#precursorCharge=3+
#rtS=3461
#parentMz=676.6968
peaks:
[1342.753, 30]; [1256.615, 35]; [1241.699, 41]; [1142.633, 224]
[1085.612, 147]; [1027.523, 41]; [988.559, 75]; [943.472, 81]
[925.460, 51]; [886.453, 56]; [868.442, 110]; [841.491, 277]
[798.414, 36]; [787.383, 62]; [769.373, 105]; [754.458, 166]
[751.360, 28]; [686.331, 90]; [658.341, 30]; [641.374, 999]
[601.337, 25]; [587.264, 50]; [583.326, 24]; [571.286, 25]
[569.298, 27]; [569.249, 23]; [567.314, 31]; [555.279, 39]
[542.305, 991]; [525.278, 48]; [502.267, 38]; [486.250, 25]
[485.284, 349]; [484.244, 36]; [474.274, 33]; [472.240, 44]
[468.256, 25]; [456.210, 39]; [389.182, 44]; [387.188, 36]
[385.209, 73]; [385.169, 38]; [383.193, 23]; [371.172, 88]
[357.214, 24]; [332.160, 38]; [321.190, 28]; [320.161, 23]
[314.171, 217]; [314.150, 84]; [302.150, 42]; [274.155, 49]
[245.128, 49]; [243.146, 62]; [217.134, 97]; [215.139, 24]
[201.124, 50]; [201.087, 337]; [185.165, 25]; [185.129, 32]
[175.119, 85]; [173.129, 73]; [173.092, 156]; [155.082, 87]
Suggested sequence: AELASDVTVGPFSIVGPNVR
ID confidence: almost certain, 99%
Mods: none | Elemental formula: C90H146N24O29 | Calculated mass: 2027.0688 Da | Precursor error: -0.1 ppm | Share of listed intensity explained: 89% | Cleavages seen: 16 of 19 | From protein: Acyl-[acyl-carrier-protein]--UDP-N-acetylglucosamine O-acyltransferase (lpxA, Q0KA28) | Organism: Cupriavidus necator | Precursor neutral mass: 2027.069 Da | Order taken from the database: A1-E2, P17-V19
Peak annotations:
- 641.374: y6
- 542.305: y5
- 485.284: y4
- 201.087: b2
- 841.491: y8
- 1142.633: y11
- 314.171: b3
- 754.458: y7
- 173.092: a2
- 1085.612: y10
- 868.442: b9-H2O
- 769.373: b8-H2O
- 217.134: internal-PF-CO
- 686.331: b7
- 155.082: internal-GP
- 175.119: y1
- 314.150: internal-PFS-H2O
- 943.472: b10
- 988.559: y9
- 173.129: internal-VT-CO
- 385.209: b4
- 787.383: b8
- 243.146: y4++
- 886.453: b9
- 925.460: b10-H2O
- 587.264: b6
- 201.124: internal-VT
- 245.128: internal-PF
- 525.278: y5-NH3
- 389.182: internal-GPFS
- 472.240: b5
- 302.150: internal-GPF
- 1241.699: y12
- 332.160: internal-PFS
- 387.188: internal-LASD
- 1256.615: b13-H2O
- 185.129: internal-LA
- 1342.753: y13
- 658.341: a7
- 321.190: y6++
- 468.256: y4-NH3
- 601.337: internal-PFSIVG
- 357.214: a4

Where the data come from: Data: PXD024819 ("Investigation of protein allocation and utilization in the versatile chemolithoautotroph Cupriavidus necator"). Species of origin: Cupriavidus necator H16. Conditions of this sample: strain: H16 (DSM 428); genome: GCA_000009285.2; material: whole cells; setting: chemostat steady state; medium: minimal medium, ammonium limitation (fructose carbon source); dilution rate: 0.25 per hour. Proteins were digested with trypsin. Instrument: Q Exactive HF (fragmentation by HCD).